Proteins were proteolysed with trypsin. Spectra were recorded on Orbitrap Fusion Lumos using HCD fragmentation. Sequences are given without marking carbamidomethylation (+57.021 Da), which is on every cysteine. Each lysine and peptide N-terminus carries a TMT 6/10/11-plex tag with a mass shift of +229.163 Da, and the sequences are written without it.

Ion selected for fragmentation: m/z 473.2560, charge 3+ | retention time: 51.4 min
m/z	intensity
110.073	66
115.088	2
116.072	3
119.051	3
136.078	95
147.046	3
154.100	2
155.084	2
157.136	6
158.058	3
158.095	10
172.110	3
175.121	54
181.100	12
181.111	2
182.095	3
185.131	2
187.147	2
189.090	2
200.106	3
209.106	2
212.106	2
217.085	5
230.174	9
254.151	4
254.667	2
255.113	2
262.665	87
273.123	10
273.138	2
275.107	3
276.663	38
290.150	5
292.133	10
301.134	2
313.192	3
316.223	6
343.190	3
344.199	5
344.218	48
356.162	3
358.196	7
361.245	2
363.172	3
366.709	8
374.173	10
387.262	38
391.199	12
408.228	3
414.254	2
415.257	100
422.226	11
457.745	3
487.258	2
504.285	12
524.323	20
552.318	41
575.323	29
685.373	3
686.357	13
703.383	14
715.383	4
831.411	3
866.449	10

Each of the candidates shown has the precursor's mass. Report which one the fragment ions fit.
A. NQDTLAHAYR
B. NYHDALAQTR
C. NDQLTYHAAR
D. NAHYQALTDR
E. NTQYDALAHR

NAHYQALTDR, option D. For the b and y ions, the match counts are 2 for A, 2 for B, 2 for C, 15 for D and 2 for E.

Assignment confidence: 0.99
Fragment ions: 110.073: imm H; 136.078: imm Y; 157.136: int(AL-CO); 158.095: y1-NH3; 172.110: int(QA-CO); 175.121: y1; 181.111: int(AH-CO); 185.131: int(AL); 189.090: int(TD-CO); 200.106: int(QA); 209.106: int(AH); 217.085: int(TD); 230.174: intact tag; 273.123: y2-NH3; 273.138: int(HY-CO); 276.663: b3++; 290.150: y2; 292.133: int(YQ); 301.134: int(HY); 313.192: int(QAL); 316.223: a1; 343.190: y6-H2O++; 344.218: b1; 358.196: b4++; 363.172: int(YQA); 374.173: y3-NH3; 387.262: a2; 391.199: y3; 415.257: b2; 422.226: b5++; 457.745: b6++; 487.258: y4-NH3; 504.285: y4; 524.323: a3; 552.318: b3; 575.323: y5; 685.373: y6-H2O; 686.357: y6-NH3; 703.383: y6; 715.383: b4; 866.449: y7